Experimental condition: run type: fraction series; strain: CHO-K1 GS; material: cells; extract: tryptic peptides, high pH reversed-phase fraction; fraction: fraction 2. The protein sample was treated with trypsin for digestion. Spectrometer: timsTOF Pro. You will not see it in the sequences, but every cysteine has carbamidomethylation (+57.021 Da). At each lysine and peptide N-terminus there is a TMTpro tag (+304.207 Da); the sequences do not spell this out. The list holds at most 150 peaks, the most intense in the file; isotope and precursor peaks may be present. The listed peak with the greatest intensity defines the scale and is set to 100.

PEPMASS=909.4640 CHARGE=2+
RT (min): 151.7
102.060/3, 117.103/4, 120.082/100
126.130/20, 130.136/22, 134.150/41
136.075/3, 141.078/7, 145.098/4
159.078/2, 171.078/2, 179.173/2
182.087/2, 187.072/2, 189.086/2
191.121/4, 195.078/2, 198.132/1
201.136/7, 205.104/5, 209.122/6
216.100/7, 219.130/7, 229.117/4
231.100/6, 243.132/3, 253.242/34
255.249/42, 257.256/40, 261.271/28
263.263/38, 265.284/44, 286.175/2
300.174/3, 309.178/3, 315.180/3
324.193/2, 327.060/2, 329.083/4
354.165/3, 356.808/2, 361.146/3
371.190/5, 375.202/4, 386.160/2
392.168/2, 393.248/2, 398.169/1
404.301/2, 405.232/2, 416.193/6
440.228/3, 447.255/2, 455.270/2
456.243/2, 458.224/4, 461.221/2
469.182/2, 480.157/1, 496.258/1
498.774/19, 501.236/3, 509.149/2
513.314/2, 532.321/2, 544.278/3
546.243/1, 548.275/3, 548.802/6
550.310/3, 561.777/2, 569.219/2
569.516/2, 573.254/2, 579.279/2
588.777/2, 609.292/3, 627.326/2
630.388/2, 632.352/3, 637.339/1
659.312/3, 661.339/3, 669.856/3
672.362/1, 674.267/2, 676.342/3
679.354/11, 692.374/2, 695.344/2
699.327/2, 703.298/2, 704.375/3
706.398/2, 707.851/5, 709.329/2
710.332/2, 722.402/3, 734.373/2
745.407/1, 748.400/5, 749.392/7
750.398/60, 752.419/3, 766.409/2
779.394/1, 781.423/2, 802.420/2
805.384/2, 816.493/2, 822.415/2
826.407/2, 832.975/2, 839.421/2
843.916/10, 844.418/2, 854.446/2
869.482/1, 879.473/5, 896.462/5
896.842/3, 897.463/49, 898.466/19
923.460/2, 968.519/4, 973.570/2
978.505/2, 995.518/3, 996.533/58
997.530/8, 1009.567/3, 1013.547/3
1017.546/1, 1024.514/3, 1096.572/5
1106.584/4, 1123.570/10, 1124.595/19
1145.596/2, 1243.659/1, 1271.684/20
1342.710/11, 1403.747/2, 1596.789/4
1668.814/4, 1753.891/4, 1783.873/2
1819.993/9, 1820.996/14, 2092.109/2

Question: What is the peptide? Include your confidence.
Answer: STGEAFVQFASQEI
Conf.: confident, 99%

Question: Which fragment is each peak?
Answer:
120.082: imm F
750.398: b5
996.533: b7
897.463: b6
134.150: reporter
130.136: reporter
1271.684: b9
126.130: reporter
898.466: b6 iso1
1124.595: b8
1342.710: b10
679.354: b4
997.530: b7 iso1
216.100: internal SQ
371.190: y3-H2O
1668.814: b13-H2O
1106.584: b8-H2O
458.224: y4-H2O
375.202: internal FVQ
722.402: a5
661.339: b4-H2O
243.132: y2-H2O
676.342: y6-H2O
550.310: b3
187.072: internal GE
978.505: b7-H2O
159.078: internal TG
805.384: y7-NH3
822.415: y7
1243.659: a9